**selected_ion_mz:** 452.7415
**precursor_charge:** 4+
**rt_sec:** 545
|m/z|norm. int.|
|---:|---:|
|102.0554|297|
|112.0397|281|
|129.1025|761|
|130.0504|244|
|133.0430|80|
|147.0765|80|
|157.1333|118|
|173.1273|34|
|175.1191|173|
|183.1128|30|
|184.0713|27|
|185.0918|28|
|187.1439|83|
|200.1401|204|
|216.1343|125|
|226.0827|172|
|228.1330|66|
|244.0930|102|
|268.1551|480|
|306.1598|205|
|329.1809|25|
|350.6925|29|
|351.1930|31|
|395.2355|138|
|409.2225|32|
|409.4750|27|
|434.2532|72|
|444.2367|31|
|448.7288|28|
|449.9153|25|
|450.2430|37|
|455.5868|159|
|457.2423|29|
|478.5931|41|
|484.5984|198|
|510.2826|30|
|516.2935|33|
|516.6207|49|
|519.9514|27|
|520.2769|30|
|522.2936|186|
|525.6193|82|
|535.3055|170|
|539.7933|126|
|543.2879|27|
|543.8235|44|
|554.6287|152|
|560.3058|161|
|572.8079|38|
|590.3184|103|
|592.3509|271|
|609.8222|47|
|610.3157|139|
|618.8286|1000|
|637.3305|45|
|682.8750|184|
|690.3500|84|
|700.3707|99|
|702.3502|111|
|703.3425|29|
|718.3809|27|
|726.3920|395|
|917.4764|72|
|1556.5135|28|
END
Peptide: (ac)-SNLSKGTGSRKDTKMR (prob. 0.99)
Precursor error: -0.1 ppm | From protein: Cullin-3 (CUL3, Q13618) | Residues: 2-17 | Neutral mass: 1806.937 Da
What each peak is:
ion	m/z
a1	102.0554
b1	130.0504
y1	175.1191
NL-CO internal	200.1401
SK internal	216.1343
b2-H2O	226.0827
NL internal	228.1330
b2	244.0930
y4²⁺	268.1551
y2	306.1598
a3	329.1809
y3	434.2532
y12³⁺	455.5868
y13³⁺	484.5984
y14³⁺	522.2936
y4	535.3055
y9²⁺	539.7933
y15³⁺	560.3058
y10²⁺	590.3184
y11-H2O²⁺	609.8222
y11-NH3²⁺	610.3157
y11²⁺	618.8286
b12²⁺	637.3305
y12²⁺	682.8750
y13²⁺	726.3920

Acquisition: Origin (species): Homo sapiens. Sample conditions: material: ejaculated spermatozoa. Proteins were digested with trypsin. Frag. method: HCD.